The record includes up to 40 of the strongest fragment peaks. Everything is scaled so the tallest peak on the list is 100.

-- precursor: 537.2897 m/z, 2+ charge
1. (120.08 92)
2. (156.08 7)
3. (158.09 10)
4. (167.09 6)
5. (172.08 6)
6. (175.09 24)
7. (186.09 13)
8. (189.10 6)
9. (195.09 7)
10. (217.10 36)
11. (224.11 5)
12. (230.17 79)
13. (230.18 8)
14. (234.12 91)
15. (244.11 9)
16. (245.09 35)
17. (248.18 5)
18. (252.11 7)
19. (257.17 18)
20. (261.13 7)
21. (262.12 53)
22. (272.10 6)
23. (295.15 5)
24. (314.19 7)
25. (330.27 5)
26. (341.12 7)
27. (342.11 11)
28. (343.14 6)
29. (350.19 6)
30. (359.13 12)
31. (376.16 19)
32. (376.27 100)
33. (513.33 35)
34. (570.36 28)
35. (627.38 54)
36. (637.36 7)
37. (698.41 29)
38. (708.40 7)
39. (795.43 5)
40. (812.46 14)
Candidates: {"NFNAGGHK[TMT6plex]": "99%"}
Modified residues: a TMT 6/10/11-plex tag on K8
Monoisotopic mass: 1072.5617 Da
Error: +2.9 ppm
Intensity explained: 80%
Backbone bonds with an ion: 6 of 7
Residues the ladder does not order: N1-F2
Assignments: {"120.08": "imm. F", "158.09": "internal NA-CO", "167.09": "internal GH-CO", "186.09": "internal NA", "195.09": "internal GH", "230.17": "intact tag", "234.12": "a2", "244.11": "b2-H2O", "245.09": "b2-NH3", "252.11": "internal GGH", "262.12": "b2", "314.19": "y4^2", "359.13": "b3-NH3", "376.16": "b3", "376.27": "y1", "513.33": "y2", "570.36": "y3", "627.38": "y4", "698.41": "y5", "795.43": "y6-NH3", "812.46": "y6"}

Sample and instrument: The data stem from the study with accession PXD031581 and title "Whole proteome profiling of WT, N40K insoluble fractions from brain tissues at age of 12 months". In terms of species, the sample is from Mus musculus. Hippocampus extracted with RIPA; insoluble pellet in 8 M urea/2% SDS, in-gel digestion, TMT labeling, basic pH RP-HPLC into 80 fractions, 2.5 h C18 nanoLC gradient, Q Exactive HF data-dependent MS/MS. The digest was prepared with trypsin. Run on Q Exactive HF, fragmented with HCD.